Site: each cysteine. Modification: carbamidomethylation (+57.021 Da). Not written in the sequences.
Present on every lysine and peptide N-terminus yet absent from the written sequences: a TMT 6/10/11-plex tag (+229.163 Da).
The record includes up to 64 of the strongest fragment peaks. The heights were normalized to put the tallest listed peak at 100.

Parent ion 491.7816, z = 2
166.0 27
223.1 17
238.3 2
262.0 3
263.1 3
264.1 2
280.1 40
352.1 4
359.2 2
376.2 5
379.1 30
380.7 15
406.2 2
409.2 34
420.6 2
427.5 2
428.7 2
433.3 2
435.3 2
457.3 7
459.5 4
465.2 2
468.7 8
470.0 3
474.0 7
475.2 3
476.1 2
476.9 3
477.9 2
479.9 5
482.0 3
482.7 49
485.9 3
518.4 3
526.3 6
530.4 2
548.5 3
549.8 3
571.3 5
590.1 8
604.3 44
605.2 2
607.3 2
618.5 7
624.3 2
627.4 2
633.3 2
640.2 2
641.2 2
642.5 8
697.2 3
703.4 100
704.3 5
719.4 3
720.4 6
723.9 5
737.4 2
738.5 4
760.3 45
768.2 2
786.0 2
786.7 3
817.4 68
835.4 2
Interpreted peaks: 166.0 -> y1; 223.1 -> y2; 280.1 -> y3; 379.1 -> y4; 526.3 -> y5; 457.3 -> b3; 604.3 -> b4; 703.4 -> b5; 760.3 -> b6; 817.4 -> b7; 482.7 -> precursor-H2O²⁺; 605.2 -> b4 isotope; 704.3 -> b5 isotope
Peptide candidates:
1. GVAFVGGF (0.99)
Elemental formula: C45[13C]4H72N9[15N]O11
Monoisotopic mass: 981.5487 Da
Error: -0.0 ppm
Share of listed intensity explained: 68%
Species: Homo sapiens
Specificity: one end was not made by the enzyme
Order not shown by the fragments: G1-A3

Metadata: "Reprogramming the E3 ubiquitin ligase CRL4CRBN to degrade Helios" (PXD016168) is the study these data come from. The sample analysed here came from Homo sapiens. Sample conditions: run type: fraction series; strain: Jurkat; material: cells; health: T-cell acute lymphoblastic leukemia cell line; time: 4 hours; tmt channels: vehicle (DMSO) x3, ALV1 1 µM, ALV2 1 µM; fraction: 4. Digestion enzyme: trypsin. Note that the data were acquired on Orbitrap Fusion Lumos with CID fragmentation. Fragment m/z values are accurate only to about 0.5.